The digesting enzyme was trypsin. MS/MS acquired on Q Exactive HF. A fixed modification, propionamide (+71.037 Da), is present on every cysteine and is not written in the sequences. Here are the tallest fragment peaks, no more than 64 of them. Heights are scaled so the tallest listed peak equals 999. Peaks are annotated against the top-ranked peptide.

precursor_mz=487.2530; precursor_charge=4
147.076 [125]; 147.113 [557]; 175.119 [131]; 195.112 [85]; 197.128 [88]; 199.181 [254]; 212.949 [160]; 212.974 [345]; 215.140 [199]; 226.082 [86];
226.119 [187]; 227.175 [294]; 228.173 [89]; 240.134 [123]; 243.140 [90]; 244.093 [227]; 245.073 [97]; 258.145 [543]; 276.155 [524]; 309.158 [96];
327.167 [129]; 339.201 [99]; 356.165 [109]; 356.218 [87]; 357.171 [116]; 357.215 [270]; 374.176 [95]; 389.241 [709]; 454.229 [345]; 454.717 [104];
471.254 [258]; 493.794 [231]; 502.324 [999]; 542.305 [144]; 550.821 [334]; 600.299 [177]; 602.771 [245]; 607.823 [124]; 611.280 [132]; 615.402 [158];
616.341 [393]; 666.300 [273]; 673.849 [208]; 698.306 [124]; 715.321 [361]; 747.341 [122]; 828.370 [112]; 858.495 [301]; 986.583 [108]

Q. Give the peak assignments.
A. 147.113 [y1]; 276.155 [y2]; 389.241 [y3]; 502.324 [y4]; 615.402 [y5]; 858.495 [y7]; 986.583 [y8]; 493.794 [y8++]; 550.821 [y9++]; 616.341 [y10++]; 673.849 [y11++]; 228.173 [b2]; 357.215 [b3]; 471.254 [b4]; 600.299 [b5]; 715.321 [b6]; 666.300 [b11++]; 258.145 [y2-H2O]; 542.305 [y9-NH3++]; 607.823 [y10-NH3++]; 339.201 [b3-H2O]; 454.229 [b4-NH3]; 698.306 [b6-NH3]; 199.181 [int(IL-CO)]; 226.082 [int(EN-H2O)]; 227.175 [int(IL)]; 244.093 [int(EN)]; 356.218 [int(LLE)]

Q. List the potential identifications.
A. KVENEDMNKDQILLEK (confidence 0.99)